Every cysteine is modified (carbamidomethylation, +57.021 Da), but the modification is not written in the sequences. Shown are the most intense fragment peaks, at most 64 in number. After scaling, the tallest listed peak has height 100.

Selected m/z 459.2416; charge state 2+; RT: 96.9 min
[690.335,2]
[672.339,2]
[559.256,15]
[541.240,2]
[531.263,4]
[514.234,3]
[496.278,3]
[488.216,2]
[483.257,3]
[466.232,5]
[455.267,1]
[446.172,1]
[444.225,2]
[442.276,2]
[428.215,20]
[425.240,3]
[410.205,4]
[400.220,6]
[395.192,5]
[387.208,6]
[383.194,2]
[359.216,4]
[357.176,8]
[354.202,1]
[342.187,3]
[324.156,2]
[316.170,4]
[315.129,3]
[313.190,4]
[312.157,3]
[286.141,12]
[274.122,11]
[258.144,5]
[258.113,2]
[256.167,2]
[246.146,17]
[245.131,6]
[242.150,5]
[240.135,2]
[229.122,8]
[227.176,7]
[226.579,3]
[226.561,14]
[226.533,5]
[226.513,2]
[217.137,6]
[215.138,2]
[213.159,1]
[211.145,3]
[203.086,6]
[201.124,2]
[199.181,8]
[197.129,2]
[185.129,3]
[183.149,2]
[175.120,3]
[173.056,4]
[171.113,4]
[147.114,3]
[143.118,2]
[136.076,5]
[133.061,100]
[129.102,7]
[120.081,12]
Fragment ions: 133.061 (y1) | 143.118 (int GL-CO) | 171.113 (int GL) | 173.056 (b2) | 185.129 (int LA) | 199.181 (int IL-CO) | 203.086 (int AM) | 217.137 (int MI-CO) | 227.176 (int IL) | 229.122 (y2-NH3) | 242.150 (int GLA) | 245.131 (int MI) | 246.146 (y2) | 256.167 (int LAA) | 258.144 (a3) | 274.122 (int AAM) | 286.141 (b3) | 313.190 (int GLAA) | 316.170 (int AMI) | 357.176 (b4) | 387.208 (int LAAM) | 400.220 (a5) | 410.205 (b5-H2O) | 428.215 (b5) | 531.263 (a6) | 541.240 (b6-H2O) | 559.256 (b6) | 672.339 (b7)
Proposed sequence: DGLAAMILN [0.50]; alternatively DGLAAMIIN [0.50]

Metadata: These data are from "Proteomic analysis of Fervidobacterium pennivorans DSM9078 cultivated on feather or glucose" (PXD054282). The sample was sourced from Fervidobacterium pennivorans DSM 9078. Sample conditions: strain: DSM 9078; genome: CP003260. Protease used: trypsin. The measurements were made on Orbitrap Exploris 480.